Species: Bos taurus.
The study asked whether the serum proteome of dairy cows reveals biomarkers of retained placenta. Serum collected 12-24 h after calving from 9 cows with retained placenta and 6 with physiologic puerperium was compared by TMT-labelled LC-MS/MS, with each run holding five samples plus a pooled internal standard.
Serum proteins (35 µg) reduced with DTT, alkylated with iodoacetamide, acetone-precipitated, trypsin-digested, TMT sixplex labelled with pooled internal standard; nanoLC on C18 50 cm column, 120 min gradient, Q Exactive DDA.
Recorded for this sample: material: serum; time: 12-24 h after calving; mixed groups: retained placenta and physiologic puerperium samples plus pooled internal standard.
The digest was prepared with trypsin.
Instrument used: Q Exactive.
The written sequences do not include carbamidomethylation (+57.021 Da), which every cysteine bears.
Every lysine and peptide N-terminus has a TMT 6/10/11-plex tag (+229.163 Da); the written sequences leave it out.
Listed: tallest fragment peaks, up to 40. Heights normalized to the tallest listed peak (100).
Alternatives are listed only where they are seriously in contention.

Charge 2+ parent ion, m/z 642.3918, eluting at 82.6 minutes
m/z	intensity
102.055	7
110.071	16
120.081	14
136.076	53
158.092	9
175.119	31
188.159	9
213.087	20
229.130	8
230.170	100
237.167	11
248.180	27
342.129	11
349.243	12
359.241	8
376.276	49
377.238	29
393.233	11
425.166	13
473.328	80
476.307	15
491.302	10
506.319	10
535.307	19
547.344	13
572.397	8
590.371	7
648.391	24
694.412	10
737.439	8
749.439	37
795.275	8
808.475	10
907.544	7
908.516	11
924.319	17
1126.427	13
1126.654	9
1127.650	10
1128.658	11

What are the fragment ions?
y1+ +K 376.276
y2+ +D 491.302
y3+ +V 590.371
y4+ +F 737.439
y5+ +A 808.475
y6+ +V 907.544
b1+ +F 377.238
b2+ +V 476.307
b3+ +A 547.344
b4+ +F 694.412
b6+ +VD 908.516
a1+ 349.243
immonium F 120.081
cleaved tag 230.170

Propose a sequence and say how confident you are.
FVAFVDK, 0.99

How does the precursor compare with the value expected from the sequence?
theoretical_mz=642.3918; error=0.0 ppm.

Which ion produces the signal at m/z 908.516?
m/z 908.516 is identified as b6+, representing the first 6 residues (FVAFVD), charge 1+.